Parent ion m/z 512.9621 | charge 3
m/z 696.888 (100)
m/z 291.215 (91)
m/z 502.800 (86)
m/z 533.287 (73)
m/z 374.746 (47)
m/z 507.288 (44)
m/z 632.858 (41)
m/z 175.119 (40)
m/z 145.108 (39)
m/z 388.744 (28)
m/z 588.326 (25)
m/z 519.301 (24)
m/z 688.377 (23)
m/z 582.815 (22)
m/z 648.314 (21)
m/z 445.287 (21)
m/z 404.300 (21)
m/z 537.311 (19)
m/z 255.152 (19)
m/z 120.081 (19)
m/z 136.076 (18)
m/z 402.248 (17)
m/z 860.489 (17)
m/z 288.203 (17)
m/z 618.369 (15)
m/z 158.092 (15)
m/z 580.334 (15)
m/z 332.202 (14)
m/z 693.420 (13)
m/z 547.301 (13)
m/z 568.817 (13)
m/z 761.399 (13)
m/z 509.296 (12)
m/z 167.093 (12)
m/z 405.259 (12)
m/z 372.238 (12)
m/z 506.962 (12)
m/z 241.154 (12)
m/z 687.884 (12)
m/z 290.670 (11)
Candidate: [iTRAQ4plex]-QM[Oxidation]LDILEVFLR, 85% / something else, 15%
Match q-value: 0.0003
Species: Homo sapiens
Order not shown by the fragments: M2-L3, L6-F9
Fragment ions: 502.800: y8²⁺ | 533.287: b3 | 507.288: precursor-NH3³⁺ | 632.858: y10²⁺ | 175.119: y1 | 145.108: tag ion | 388.744: y6²⁺ | 648.314: b4 | 445.287: y7²⁺ | 120.081: Imm-F | 288.203: y2 | 158.092: y1-NH3 | 761.399: b5 | 506.962: precursor-H2O³⁺

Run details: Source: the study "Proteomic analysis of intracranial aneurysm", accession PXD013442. The sample was sourced from Homo sapiens. Sample details: material: brain vessel tissue; groups in itraq mix: control and three intracranial aneurysm subgroups (pooled). Digestion protease: trypsin. Mass spectrometer: LTQ Orbitrap. Fragmentation method: HCD.